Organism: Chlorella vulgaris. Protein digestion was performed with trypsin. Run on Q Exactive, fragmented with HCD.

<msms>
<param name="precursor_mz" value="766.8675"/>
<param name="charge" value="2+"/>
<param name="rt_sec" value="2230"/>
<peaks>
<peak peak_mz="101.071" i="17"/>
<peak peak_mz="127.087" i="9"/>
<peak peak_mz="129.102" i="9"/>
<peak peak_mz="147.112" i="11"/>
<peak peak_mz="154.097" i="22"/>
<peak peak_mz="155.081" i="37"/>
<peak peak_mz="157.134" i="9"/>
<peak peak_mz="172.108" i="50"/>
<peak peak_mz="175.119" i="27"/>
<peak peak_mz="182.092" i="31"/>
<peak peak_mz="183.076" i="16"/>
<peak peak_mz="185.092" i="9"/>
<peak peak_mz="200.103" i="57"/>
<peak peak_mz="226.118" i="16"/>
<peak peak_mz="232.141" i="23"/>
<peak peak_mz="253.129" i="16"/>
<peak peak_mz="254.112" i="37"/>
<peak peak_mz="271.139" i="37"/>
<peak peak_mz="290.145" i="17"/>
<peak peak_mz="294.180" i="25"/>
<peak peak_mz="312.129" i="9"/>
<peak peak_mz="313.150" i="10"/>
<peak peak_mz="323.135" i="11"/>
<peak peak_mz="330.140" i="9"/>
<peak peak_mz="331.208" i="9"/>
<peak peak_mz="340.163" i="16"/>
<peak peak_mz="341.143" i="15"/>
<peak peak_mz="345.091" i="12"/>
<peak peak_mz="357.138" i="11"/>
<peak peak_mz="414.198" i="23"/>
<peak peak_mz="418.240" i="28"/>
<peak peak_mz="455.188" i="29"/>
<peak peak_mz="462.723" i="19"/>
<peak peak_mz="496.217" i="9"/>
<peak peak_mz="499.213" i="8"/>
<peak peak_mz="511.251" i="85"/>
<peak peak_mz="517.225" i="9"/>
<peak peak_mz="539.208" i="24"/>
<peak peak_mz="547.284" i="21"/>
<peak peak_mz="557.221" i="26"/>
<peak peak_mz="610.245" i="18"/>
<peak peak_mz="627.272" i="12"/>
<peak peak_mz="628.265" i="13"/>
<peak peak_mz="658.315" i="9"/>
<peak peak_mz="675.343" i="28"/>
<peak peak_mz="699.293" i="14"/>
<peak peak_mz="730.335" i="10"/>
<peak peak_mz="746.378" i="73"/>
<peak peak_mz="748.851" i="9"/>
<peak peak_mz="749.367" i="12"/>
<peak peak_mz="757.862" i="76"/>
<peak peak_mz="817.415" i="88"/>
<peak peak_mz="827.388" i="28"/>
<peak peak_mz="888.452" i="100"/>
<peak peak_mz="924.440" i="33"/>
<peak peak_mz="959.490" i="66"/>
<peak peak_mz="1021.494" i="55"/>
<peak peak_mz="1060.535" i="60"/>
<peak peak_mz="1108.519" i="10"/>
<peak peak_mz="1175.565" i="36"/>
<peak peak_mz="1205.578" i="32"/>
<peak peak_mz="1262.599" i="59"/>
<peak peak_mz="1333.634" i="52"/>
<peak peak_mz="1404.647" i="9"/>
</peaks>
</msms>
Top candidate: QAASDTAAAAQESVGR, probability 99%
Mods: none
Elemental formula: C60H101N21O26
Precursor error: -1.4 ppm
Intensity explained: 64%
Cleavages seen: 14 of 15
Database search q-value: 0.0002
Protein match: Uncharacterized protein (D9Q98_008985, A0A9D4TGZ0)
Position in protein: 647-662
Measured neutral mass: 1531.720 Da
Residues the ladder does not order: Q1-A2
Peak annotations: a1 = 101.071, a2 = 172.108, y1 = 175.119, b2-H2O = 182.092, b2-NH3 = 183.076, b2 = 200.103, y2 = 232.141, b3-H2O = 253.129, b3-NH3 = 254.112, b3 = 271.139, y3 = 331.208, b4-H2O = 340.163, b4-NH3 = 341.143, y4 = 418.240, b5-H2O = 455.188, y5 = 547.284, b6-NH3 = 557.221, b7-H2O = 627.272, y6-NH3 = 658.315, y6 = 675.343, b8-NH3 = 699.293, y7 = 746.378, prec-H2O++ = 757.862, y8 = 817.415, y9 = 888.452, y10 = 959.490, y11 = 1060.535, y12 = 1175.565, y13 = 1262.599, y14 = 1333.634
Probably mixed in: AGGGSPSPPPPEVDDR, charge 2, m/z 767.86; its peaks: y2 = 290.145, b5 = 330.140, y6 = 730.335, y7 = 827.388, y8 = 924.440, y9 = 1021.494, y10 = 1108.519, y11 = 1205.578